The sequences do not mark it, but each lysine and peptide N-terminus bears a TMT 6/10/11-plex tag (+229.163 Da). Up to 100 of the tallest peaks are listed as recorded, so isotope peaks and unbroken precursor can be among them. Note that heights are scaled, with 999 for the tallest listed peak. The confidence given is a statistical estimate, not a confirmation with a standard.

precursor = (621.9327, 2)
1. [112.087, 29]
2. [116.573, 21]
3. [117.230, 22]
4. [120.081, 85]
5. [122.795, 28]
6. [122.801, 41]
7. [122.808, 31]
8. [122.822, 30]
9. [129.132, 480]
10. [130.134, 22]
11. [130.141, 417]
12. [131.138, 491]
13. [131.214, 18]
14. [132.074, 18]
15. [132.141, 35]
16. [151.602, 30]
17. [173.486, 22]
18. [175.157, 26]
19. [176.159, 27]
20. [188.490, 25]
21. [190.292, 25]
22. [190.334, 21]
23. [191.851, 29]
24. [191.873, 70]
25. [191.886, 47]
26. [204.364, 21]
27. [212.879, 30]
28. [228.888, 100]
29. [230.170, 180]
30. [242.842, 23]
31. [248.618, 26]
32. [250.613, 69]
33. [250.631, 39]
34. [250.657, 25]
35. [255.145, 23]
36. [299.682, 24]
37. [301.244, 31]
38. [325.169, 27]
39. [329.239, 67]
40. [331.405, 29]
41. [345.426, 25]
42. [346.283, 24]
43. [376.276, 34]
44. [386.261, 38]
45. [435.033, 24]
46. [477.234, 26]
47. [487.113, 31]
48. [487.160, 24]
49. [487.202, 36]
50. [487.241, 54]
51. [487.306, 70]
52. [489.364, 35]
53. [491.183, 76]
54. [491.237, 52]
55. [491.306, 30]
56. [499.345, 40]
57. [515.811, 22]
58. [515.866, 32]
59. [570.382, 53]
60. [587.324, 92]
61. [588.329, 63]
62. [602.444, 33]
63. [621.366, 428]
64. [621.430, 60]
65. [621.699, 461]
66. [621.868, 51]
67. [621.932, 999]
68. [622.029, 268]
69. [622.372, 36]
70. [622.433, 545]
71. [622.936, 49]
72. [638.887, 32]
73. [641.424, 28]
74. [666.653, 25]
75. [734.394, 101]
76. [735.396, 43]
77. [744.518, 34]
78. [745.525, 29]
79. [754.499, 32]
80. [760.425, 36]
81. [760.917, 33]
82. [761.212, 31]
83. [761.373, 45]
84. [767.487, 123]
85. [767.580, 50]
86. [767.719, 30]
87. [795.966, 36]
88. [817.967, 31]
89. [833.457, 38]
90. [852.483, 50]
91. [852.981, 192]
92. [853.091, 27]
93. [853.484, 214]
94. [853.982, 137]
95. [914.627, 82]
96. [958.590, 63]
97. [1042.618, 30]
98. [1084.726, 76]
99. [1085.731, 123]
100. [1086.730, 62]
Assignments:
376.28 y1 +K
489.36 y2 +L
602.44 y3 +I
744.52 y5 +AA
914.63 y7 +GL
329.24 b1 +V
386.26 b2 +G
499.35 b3 +L
570.38 b4 +A
641.42 b5 +A
754.50 b6 +I
301.24 a1
621.93 parent^2
230.17 intact tag
129.13 reporter ion
130.13 reporter ion
130.14 reporter ion
131.14 reporter ion
132.14 reporter ion isotope
622.43 parent^2 isotope
622.94 parent^2 2nd isotope
745.53 y5 isotope
Best candidate: VGLAAILK
Assignment confidence: highly likely, 90%
Formula: C53[13C]8H109N11[15N]2O13
Calculated monoisotopic mass: 1241.8477 Da
Precursor mass error: +2.5 ppm
Intensity explained: 44%
Backbone bonds with an ion: 7 of 7
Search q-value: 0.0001
Probably mixed in: IEDFVASLEKPR (3+), giving b3 587.32, b4 734.39, b5 833.46, y6 958.59

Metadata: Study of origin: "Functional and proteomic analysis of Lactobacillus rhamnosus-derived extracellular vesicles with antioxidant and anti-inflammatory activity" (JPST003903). Organism(s): Lacticaseibacillus rhamnosus. Experimental condition: strain: BS-Pro-8 (KCTC 15876BP); material: bacterial vesicles (extracellular vesicles and cell-derived vesicles, pooled); method: TMT 6-plex, nano-LC C18, Orbitrap Exploris 480; tmt channels: extracellular vesicles and cell-derived vesicles. Enzyme used for proteolysis: trypsin. The peptide ions were fragmented by HCD.